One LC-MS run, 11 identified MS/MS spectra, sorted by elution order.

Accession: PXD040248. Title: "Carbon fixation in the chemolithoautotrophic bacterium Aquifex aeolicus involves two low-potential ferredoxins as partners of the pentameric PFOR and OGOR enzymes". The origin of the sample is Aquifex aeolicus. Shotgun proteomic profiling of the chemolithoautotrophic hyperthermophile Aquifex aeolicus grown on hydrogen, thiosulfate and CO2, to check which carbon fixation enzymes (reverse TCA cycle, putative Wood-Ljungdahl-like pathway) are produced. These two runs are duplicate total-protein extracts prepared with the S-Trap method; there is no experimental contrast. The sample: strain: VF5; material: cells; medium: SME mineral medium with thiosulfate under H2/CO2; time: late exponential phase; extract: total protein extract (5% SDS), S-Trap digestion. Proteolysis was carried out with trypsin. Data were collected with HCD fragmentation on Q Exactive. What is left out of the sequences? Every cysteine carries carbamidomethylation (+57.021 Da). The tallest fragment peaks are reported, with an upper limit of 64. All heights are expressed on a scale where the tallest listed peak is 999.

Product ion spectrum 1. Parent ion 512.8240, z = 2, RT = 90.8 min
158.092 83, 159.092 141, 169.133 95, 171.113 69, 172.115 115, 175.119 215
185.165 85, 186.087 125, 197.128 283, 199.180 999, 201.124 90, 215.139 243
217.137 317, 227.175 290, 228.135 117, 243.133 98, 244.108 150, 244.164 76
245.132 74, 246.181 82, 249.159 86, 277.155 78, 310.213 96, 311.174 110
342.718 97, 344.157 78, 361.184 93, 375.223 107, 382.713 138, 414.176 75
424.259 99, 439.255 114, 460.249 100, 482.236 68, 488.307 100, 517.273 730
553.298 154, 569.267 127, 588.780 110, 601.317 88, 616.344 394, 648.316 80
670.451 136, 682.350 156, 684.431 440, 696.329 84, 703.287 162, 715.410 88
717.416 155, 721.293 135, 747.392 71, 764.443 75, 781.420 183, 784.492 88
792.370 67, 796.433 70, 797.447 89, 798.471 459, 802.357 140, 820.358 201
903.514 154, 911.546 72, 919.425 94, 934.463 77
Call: LLNPVIEVK (prob. 0.99)
Peak assignments: [(199.180, "a2"), (227.175, "b2"), (246.181, "y2"), (310.213, "internal PVI"), (311.174, "internal NPV"), (342.718, "y6++"), (375.223, "y3"), (439.255, "internal PVIE"), (488.307, "y4"), (684.431, "y6"), (798.471, "y7"), (911.546, "y8")]
Probably co-isolated: FHEGYSVVVGVGER, charge 3, m/z 512.26; its peaks: y1 175.119, y3 361.184, b3 414.176, y4 460.249, y5 517.273, y6 616.344, y7 715.410, b6 721.293, b7 820.358, b8 919.425

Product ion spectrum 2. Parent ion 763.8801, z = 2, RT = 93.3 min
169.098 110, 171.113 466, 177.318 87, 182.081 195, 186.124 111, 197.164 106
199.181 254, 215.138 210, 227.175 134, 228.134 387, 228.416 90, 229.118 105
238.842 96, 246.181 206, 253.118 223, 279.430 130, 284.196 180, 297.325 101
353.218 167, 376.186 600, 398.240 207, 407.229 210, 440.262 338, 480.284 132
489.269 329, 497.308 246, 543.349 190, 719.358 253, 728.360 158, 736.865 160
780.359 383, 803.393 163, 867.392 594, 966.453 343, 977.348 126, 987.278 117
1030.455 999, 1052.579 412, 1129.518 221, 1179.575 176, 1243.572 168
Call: AVLNVYSPM(ox)EPYK (prob. 0.99)
Peak assignments: [(171.113, "b2"), (228.134, "internal LN"), (284.196, "b3"), (398.240, "b4"), (407.229, "y3"), (480.284, "b5-NH3"), (497.308, "b5"), (719.358, "y12-H2O++"), (728.360, "y12++"), (780.359, "y6"), (803.393, "y7-CH4SO"), (867.392, "y7"), (966.453, "y8-CH4SO"), (1030.455, "y8"), (1129.518, "y9"), (1179.575, "y10-CH4SO"), (1243.572, "y10")]

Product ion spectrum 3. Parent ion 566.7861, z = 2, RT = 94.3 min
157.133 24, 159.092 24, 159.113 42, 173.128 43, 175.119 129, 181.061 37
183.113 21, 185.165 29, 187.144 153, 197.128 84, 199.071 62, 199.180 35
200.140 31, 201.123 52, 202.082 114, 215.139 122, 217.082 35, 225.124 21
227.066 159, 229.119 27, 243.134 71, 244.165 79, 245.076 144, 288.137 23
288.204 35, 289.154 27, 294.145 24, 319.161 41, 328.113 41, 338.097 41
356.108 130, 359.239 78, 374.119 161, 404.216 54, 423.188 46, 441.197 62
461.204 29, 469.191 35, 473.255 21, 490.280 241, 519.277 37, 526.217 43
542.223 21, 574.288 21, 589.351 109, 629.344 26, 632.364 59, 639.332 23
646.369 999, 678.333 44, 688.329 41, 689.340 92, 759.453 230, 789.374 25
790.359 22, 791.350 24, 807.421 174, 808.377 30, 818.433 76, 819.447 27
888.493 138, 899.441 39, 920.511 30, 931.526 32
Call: EDEIGVMALR (prob. 0.99)
Peak assignments: [(175.119, "y1"), (215.139, "internal EI-CO"), (217.082, "a2"), (225.124, "internal EI-H2O"), (227.066, "b2-H2O"), (243.134, "internal EI"), (245.076, "b2"), (288.137, "internal GVM"), (288.204, "y2"), (356.108, "b3-H2O"), (359.239, "y3"), (374.119, "b3"), (469.191, "b4-H2O"), (473.255, "y4-NH3"), (490.280, "y4"), (526.217, "b5-H2O"), (589.351, "y5"), (629.344, "y6-NH3"), (646.369, "y6"), (759.453, "y7"), (888.493, "y8")]

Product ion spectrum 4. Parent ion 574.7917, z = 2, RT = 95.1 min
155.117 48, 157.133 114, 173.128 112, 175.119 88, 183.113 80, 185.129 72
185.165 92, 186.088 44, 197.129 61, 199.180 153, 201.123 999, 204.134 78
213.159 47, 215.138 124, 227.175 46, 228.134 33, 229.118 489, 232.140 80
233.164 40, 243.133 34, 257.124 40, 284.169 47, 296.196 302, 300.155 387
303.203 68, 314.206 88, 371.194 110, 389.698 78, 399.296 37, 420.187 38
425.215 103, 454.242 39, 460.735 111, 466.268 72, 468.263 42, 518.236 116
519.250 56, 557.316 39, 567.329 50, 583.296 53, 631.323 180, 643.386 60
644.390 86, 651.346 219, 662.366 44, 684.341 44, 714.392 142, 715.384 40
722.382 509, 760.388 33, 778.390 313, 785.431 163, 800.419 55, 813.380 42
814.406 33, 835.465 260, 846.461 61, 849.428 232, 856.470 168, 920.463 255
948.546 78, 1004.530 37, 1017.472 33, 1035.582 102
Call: DLAAFIM(ox)SHK (prob. 0.99)
Peak assignments: [(157.133, "internal LA-CO"), (185.129, "internal LA"), (201.123, "a2"), (229.118, "b2"), (284.169, "y2"), (300.155, "b3"), (371.194, "b4"), (389.698, "y6++"), (425.215, "y7++"), (454.242, "y4-CH4SO"), (460.735, "y8++"), (518.236, "y4"), (631.323, "y5"), (714.392, "y6-CH4SO"), (760.388, "y6-H2O"), (785.431, "y7-CH4SO"), (849.428, "y7"), (856.470, "y8-CH4SO"), (920.463, "y8")]
Probably co-isolated: LSLIAGQYVGK, charge 2, m/z 574.84; its peaks: y2 204.134, y3 303.203, b3 314.206, y4 466.268, y6 651.346, y7 722.382, y8 835.465, y9 948.546, y10 1035.582

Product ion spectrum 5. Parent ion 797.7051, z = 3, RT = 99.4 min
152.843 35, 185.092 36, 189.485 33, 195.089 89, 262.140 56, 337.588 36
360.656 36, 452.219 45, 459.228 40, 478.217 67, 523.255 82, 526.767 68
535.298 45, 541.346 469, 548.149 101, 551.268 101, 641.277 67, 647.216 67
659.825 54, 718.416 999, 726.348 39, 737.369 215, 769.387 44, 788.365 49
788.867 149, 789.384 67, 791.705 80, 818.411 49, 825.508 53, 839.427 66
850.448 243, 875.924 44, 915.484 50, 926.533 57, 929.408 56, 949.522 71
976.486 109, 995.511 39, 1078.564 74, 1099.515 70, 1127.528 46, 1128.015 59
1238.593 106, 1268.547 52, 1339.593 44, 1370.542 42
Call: HGLLNPEGPHAGDMPNIYTDDK (prob. 0.90)
Peak assignments: [(195.089, "b2"), (262.140, "y2"), (478.217, "y4"), (526.767, "b10++"), (535.298, "b5"), (641.277, "y5"), (791.705, "p-H2O+++"), (818.411, "b8"), (875.924, "b17++"), (915.484, "b9"), (1127.528, "y21++"), (1268.547, "y11"), (1339.593, "y12")]

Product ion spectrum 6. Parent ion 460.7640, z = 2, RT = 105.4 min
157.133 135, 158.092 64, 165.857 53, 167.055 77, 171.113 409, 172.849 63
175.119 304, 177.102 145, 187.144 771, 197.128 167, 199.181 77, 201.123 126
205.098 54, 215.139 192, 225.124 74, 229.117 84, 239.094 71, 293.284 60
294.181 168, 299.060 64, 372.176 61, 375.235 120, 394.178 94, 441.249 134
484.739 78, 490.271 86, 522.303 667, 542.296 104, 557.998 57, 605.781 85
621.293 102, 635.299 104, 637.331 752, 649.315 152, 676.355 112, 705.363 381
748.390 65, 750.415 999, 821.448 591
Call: VALDFSLR (prob. 0.99)
Peak assignments: [(158.092, "y1-NH3"), (171.113, "b2"), (175.119, "y1"), (201.123, "internal SL"), (229.117, "internal LD"), (375.235, "y3"), (522.303, "y4"), (637.331, "y5"), (750.415, "y6"), (821.448, "y7")]

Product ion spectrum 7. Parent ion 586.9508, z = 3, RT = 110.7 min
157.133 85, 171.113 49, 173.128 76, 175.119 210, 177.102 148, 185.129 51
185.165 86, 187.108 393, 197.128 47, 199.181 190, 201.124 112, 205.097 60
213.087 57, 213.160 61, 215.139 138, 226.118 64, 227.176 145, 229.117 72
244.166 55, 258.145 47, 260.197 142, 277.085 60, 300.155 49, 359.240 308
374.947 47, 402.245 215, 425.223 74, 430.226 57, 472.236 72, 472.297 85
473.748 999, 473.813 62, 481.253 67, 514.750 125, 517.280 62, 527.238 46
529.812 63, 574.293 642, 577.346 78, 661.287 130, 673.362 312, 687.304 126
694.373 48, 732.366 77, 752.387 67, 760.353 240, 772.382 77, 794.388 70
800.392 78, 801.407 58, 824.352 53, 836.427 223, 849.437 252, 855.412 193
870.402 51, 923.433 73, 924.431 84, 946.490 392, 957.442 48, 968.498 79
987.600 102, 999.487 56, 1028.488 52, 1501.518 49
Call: M(ox)EEVGVVYYVGDGVAR (prob. 0.99)
Peak assignments: [(175.119, "y1"), (213.087, "b2-CH4SO"), (277.085, "b2"), (402.245, "y4"), (574.293, "y6"), (661.287, "b6"), (673.362, "y7"), (760.353, "b7"), (836.427, "y8"), (999.487, "y9")]

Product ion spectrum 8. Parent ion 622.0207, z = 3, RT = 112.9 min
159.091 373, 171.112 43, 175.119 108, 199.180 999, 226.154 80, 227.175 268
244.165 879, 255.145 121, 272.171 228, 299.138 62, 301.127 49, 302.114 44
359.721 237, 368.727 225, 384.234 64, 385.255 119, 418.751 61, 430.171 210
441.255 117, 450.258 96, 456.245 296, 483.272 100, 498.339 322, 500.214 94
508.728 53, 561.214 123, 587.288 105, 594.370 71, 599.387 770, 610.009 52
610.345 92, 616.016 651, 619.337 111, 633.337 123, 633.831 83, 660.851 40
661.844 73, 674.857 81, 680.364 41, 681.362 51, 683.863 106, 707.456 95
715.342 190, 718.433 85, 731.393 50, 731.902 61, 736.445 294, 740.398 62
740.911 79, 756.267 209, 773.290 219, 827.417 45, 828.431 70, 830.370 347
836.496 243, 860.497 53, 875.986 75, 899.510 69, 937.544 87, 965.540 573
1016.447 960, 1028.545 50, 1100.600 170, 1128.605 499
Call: LGGRPILEEYHTLIPR (prob. 0.99)
Peak assignments: [(171.112, "b2"), (175.119, "y1"), (255.145, "y2-NH3"), (272.171, "y2"), (301.127, "internal YH"), (359.721, "y6-H2O++"), (368.727, "y6++"), (384.234, "b4"), (385.255, "y3"), (418.751, "b8++"), (430.171, "internal EYH"), (441.255, "y7-H2O++"), (450.258, "y7++"), (483.272, "b9++"), (498.339, "y4"), (594.370, "b6"), (599.387, "y5"), (616.016, "p-H2O+++"), (633.337, "b11++"), (674.857, "b12-H2O++"), (683.863, "b12++"), (707.456, "b7"), (718.433, "y6-H2O"), (731.393, "b13-H2O++"), (736.445, "y6"), (740.398, "b13++"), (740.911, "y12++"), (836.496, "b8"), (875.986, "y15++"), (899.510, "y7"), (937.544, "a9"), (965.540, "b9"), (1028.545, "y8"), (1128.605, "b10")]
Probably co-isolated: LIWDQMPDPK, charge 2, m/z 621.81; its peaks: b2 227.175, y2 244.165, y4 456.245, y5 587.288, y6 715.342, y7 830.370, y8 1016.447

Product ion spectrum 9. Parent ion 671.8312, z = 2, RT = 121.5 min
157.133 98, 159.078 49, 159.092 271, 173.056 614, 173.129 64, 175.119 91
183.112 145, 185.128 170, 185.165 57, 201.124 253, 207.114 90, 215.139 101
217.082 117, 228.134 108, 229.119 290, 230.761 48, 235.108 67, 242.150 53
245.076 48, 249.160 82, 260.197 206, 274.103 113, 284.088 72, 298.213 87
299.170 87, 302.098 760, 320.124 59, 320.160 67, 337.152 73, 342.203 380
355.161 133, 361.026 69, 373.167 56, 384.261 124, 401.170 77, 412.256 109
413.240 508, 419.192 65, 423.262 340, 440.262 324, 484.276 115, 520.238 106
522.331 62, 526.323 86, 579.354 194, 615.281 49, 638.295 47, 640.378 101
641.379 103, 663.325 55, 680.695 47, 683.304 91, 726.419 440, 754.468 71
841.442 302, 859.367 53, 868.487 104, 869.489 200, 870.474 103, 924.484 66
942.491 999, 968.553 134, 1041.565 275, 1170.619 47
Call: GDEVTDFGVYLK (prob. 0.99)
Peak assignments: [(173.056, "b2"), (173.129, "internal VT-CO"), (183.112, "internal VT-H2O"), (201.124, "internal VT"), (217.082, "internal TD"), (229.119, "internal EV"), (245.076, "internal DE"), (260.197, "y2"), (274.103, "a3"), (284.088, "b3-H2O"), (302.098, "b3"), (320.124, "internal DFG"), (320.160, "internal GVY"), (401.170, "b4"), (419.192, "internal DFGV"), (423.262, "y3"), (522.331, "y4"), (579.354, "y5"), (663.325, "p-NH3++"), (726.419, "y6"), (841.442, "y7"), (924.484, "y8-H2O"), (942.491, "y8"), (1041.565, "y9"), (1170.619, "y10")]

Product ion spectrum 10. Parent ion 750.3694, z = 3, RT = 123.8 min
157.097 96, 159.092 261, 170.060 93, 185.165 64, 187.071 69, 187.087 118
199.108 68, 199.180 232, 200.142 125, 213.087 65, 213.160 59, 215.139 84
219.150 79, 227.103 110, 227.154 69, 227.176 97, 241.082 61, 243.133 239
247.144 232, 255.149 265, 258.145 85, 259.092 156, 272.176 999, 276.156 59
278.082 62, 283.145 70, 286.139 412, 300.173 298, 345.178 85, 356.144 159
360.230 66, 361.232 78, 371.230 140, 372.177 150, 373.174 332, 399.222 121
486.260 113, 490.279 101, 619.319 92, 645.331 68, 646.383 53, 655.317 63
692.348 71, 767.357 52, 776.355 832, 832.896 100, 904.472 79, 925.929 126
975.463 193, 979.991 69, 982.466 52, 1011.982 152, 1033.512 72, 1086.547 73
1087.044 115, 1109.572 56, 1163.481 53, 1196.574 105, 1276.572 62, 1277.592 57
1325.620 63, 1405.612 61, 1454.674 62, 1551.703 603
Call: WIVGEIPEEYEEEKEIEK (prob. 0.99)
Peak assignments: [(157.097, "internal VG"), (159.092, "imm. W"), (185.165, "internal IV-CO"), (187.071, "internal GE"), (199.108, "internal PE-CO"), (213.160, "internal IV"), (215.139, "internal EI-CO"), (227.103, "internal PE"), (241.082, "internal EE-H2O"), (243.133, "internal EI"), (258.145, "y2-H2O"), (259.092, "internal EE"), (272.176, "a2"), (276.156, "y2"), (286.139, "internal VGE"), (300.173, "b2"), (356.144, "internal PEE"), (371.230, "y3-H2O"), (372.177, "internal EIE"), (646.383, "y5"), (767.357, "y12-H2O++"), (776.355, "y12++"), (832.896, "y13++"), (904.472, "y7"), (925.929, "y15++"), (975.463, "y16++"), (1033.512, "y8"), (1196.574, "y9"), (1325.620, "y10"), (1454.674, "y11"), (1551.703, "y12")]

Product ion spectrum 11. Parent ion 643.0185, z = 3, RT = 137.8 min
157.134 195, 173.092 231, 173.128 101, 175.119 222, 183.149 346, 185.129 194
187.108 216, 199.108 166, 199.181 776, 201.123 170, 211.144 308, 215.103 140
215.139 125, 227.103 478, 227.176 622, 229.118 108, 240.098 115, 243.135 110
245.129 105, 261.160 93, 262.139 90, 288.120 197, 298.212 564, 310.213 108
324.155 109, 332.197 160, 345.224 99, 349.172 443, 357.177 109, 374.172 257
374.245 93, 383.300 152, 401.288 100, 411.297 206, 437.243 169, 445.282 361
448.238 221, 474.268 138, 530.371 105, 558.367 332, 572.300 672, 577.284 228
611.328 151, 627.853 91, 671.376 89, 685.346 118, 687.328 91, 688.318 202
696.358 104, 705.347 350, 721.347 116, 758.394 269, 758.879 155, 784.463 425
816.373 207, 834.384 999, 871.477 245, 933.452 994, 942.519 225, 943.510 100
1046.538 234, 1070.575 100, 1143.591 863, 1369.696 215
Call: LLAIFPEPLVEQEVSDK (prob. 0.99)
Peak assignments: [(157.134, "internal LA-CO"), (183.149, "internal PL-CO"), (185.129, "internal LA"), (187.108, "internal VS"), (199.108, "internal PE-CO"), (199.181, "a2"), (201.123, "internal VE-CO"), (211.144, "internal PL"), (227.103, "internal PE"), (227.176, "b2"), (229.118, "internal VE"), (245.129, "internal FP"), (261.160, "internal IF"), (262.139, "y2"), (298.212, "b3"), (310.213, "internal PLV"), (324.155, "internal PEP"), (332.197, "internal AIF"), (349.172, "y3"), (357.177, "internal VEQ"), (374.172, "internal FPE"), (383.300, "a4"), (411.297, "b4"), (437.243, "internal PEPL"), (445.282, "internal LAIF"), (448.238, "y4"), (530.371, "a5"), (558.367, "b5"), (572.300, "y10++"), (577.284, "y5"), (685.346, "y12++"), (687.328, "y6-H2O"), (688.318, "y6-NH3"), (696.358, "internal PLVEQE"), (705.347, "y6"), (758.879, "y13++"), (784.463, "b7"), (816.373, "y7-H2O"), (834.384, "y7"), (933.452, "y8"), (1046.538, "y9"), (1143.591, "y10"), (1369.696, "y12")]